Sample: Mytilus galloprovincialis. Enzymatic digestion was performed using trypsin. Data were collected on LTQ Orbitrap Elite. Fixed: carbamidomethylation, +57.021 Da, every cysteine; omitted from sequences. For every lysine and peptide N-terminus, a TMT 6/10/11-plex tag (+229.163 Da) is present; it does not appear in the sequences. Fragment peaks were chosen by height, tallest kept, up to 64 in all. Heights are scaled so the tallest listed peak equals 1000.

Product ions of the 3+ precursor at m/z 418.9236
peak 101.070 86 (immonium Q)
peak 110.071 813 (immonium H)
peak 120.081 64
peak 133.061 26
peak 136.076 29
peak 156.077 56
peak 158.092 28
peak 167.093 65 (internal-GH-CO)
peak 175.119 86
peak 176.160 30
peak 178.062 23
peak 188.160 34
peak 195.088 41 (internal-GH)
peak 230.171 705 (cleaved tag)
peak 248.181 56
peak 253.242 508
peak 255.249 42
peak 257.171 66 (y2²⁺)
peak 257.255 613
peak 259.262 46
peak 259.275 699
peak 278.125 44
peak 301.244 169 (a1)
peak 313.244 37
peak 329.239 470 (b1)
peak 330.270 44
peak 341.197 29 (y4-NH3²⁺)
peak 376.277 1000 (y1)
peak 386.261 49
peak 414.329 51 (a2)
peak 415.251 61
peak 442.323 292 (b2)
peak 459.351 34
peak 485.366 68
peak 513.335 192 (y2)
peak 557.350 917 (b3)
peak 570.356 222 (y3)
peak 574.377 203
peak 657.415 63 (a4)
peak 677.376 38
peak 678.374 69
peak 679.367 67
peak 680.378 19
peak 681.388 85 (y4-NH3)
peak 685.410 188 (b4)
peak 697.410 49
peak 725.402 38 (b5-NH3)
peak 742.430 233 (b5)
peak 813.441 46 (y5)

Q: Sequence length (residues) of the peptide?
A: The peptide has 7 residues.

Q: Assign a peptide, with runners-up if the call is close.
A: VIDQGHK (confident, 99%)